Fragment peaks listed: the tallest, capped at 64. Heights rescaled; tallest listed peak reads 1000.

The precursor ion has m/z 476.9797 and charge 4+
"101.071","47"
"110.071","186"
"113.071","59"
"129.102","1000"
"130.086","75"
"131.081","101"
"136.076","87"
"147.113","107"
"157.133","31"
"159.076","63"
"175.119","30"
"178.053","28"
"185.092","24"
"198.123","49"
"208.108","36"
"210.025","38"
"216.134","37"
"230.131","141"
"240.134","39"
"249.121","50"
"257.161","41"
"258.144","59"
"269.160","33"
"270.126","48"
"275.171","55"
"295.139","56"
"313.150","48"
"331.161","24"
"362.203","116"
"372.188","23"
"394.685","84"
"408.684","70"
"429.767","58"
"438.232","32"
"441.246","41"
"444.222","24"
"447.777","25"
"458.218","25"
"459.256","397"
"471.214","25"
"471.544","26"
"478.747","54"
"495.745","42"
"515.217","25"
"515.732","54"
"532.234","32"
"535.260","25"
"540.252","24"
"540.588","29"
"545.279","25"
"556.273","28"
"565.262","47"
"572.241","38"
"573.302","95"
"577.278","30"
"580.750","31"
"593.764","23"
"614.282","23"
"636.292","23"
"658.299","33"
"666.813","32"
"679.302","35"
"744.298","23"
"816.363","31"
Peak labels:
147.113  y1+ +K
275.171  y2+ +Q
362.203  y3+ +S
459.256  y4+ +P
230.131  y4++
573.302  y5+ +N
438.232  y8++ +SSK
495.745  y9++ +D
545.279  y10++ +V
540.252  y14+++
159.076  b2+ +GT
565.262  b5+ +KYD
679.302  b6+ +N
816.363  b7+ +H
408.684  b7++
458.218  b8++ +V
515.732  b9++ +D
666.813  b12++ +SSK
129.102  y1-H2O+
130.086  y1-NH3+
257.161  y2-H2O+
258.144  y2-NH3+
441.246  y4-H2O+
556.273  y5-NH3+
269.160  b3-H2O+
593.764  b11-H2O++
658.299  b12-NH3++
131.081  a2+
185.092  internal PS
198.123  internal SK-H2O
216.134  internal SK
295.139  internal PSQ-H2O
313.150  internal PSQ
101.071  immonium Q
110.071  immonium H
136.076  immonium Y
540.588  y14+++ 13C
Putative peptide: GTKYDNHVDSSKNPSQK (prob. 0.99)
Matched intensity: 78%
Bond coverage: 12 of 16
Taxon: Mus musculus
Residues the ladder does not order: G1-T2, Y4-D5, S10-K12

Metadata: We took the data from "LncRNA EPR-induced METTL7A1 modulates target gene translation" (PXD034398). Organism(s): Mus musculus. The study examines how the lncRNA EPR induces Mettl7a1 in mouse mammary gland cells and what METTL7A1 does in the cytoplasm. Mass spectrometry identified proteins co-purifying with FLAG-tagged METTL7A1 in NMuMG cells compared with mock cells, pointing to translation initiation factors and RNA-binding proteins. The proteins were cleaved with trypsin. For these measurements the instrument was Q Exactive.